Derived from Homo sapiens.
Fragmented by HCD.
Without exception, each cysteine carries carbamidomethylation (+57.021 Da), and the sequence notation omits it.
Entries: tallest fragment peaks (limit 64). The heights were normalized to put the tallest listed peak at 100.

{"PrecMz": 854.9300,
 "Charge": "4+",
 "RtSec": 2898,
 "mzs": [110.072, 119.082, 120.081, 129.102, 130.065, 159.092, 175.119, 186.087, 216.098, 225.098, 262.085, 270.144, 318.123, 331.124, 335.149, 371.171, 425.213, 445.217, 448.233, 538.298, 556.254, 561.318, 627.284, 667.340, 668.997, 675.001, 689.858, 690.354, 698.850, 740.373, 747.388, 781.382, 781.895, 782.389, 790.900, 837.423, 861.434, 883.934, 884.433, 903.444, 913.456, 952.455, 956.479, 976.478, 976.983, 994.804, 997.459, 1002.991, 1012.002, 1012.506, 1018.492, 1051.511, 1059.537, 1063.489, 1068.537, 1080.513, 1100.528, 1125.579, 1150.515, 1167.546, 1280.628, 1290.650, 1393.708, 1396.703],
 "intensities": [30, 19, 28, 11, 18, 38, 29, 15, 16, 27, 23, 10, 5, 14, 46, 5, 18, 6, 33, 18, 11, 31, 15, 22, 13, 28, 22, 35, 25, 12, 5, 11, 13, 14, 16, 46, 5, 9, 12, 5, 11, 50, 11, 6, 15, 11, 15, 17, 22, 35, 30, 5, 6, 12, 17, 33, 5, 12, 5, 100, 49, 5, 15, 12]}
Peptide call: HSTVLENTDGKTLPSWGQALLSQDFELLCR isolated at M+1
Estimated probability: 0.90
Chemical formula: C149H235N41O49S
Calculated mass: 3414.6878 Da
From protein: Melanotransferrin (MELTF, P08582)
Observed mass: 3415.691 Da (M+1 peak)
Order taken from the database: H1-S2, T3-V4, T8-D9, G10-L13, G17-Q18
Interpreted peaks:
  175.119 y(1)
  335.149 y(2)
  448.233 y(3)
  561.318 y(4)
  690.354 y(5)
  837.423 y(6)
  952.455 y(7)
  1080.513 y(8)
  1167.546 y(9)
  1280.628 y(10)
  1393.708 y(11)
  225.098 b(2)
  425.213 b(4)
  538.298 b(5)
  667.340 b(6)
  781.382 b(7)
  997.459 b(9)
  1396.703 b(13)
  698.850 b(13)^2+
  747.388 b(14)^2+
  790.900 b(15)^2+
  883.934 b(16)^2+
  976.478 b(18)^2+
  1012.002 b(19)^2+
  675.001 b(19)^3+
  1068.537 b(20)^2+
  318.123 y(2)-NH3
  1063.489 y(8)-NH3
  1150.515 y(9)-NH3
  781.895 b(15)-H2O^2+
  782.389 b(15)-NH3^2+
  903.444 b(17)-H2O^2+
  1002.991 b(19)-H2O^2+
  1059.537 b(20)-H2O^2+
  186.087 internal-GQ
  216.098 internal-NT
  331.124 internal-NTD
  371.171 internal-PSW
  556.254 internal-PSWGQ
  627.284 internal-PSWGQA
  110.072 H immonium
  120.081 F immonium
  159.092 W immonium
  884.433 b(16)^2+ iso1
  976.983 b(18)^2+ iso1
  1012.506 b(19)^2+ iso1